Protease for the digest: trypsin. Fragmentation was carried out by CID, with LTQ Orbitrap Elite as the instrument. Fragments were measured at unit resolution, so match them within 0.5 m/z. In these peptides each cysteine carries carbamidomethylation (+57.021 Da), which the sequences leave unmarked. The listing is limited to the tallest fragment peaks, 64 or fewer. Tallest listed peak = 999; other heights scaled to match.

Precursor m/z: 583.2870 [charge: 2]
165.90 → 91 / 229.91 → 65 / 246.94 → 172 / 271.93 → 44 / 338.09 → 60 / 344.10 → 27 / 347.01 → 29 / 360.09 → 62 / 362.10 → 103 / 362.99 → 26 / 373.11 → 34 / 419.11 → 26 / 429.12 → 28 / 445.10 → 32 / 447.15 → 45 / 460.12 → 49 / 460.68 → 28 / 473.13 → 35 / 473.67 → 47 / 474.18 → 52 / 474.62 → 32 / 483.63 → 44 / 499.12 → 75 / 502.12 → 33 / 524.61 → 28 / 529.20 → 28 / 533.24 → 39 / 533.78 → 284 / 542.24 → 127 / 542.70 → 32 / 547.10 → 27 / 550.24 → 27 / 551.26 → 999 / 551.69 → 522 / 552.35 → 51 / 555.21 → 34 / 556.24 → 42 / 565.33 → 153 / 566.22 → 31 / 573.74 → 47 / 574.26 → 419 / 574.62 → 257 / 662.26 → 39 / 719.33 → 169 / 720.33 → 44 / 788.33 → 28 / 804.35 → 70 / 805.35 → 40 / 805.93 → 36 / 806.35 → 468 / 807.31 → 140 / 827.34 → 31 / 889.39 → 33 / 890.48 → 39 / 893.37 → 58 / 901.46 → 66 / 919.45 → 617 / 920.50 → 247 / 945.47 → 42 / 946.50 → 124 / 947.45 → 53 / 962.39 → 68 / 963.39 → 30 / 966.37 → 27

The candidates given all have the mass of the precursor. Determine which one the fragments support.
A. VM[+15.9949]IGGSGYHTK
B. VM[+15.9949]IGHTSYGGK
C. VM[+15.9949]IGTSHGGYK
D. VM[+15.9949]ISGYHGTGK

Final answer: D, VM[+15.9949]ISGYHGTGK. b and y ions matched in the spectrum: 8 for A, 7 for B, 7 for C and 13 for D.

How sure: 0.99
Annotated peaks: 919.45: y(9), 806.35: y(8), 574.26: parent-18^2, 533.78: y(10)^2, 920.50: y(9) iso1, 246.94: b(2), 719.33: y(7), 807.31: y(8) iso1, 362.10: y(4), 499.12: y(5), 804.35: b(7), 962.39: b(9), 901.46: y(9)-18, 447.15: b(4), 720.33: y(7) iso1, 805.35: b(7) iso1, 662.26: y(6), 963.39: b(9) iso1, 788.33: y(8)-18, 429.12: b(4)-18, 344.10: y(4)-18, 362.99: y(4) iso1, 419.11: a(4)